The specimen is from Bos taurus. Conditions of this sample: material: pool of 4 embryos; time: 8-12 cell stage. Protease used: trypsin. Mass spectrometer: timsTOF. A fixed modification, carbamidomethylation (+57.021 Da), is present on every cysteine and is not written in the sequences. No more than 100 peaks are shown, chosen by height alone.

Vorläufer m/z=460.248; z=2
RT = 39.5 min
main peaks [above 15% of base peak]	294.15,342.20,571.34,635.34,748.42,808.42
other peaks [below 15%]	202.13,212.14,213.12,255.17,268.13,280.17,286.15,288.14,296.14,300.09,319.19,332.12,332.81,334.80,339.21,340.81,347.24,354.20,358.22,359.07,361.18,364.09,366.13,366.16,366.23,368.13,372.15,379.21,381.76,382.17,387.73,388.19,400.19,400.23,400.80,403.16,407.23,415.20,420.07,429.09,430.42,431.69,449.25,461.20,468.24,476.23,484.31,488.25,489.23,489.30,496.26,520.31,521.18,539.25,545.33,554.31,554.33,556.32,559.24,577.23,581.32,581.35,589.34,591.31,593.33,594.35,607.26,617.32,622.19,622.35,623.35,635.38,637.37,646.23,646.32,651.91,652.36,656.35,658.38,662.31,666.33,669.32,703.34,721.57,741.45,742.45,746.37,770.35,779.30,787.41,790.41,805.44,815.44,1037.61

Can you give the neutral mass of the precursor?
Using (m/z − 1.00728) × 2, the mass is 918.481 Da.

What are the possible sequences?
NGIDLLM[+15.9949]K
Probability correct: 99%
Runners-up: none found

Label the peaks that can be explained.
  294.15 y(2)
  407.23 y(3)
  520.31 y(4)
  635.34 y(5)
  748.42 y(6)
  805.44 y(7)
  400.19 b(4)
  571.34 y(5)-CH4SO
  617.32 y(5)-H2O
  268.13 b(3)-NH3
  382.17 b(4)-H2O
  342.20 IDL internal

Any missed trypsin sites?
There are none.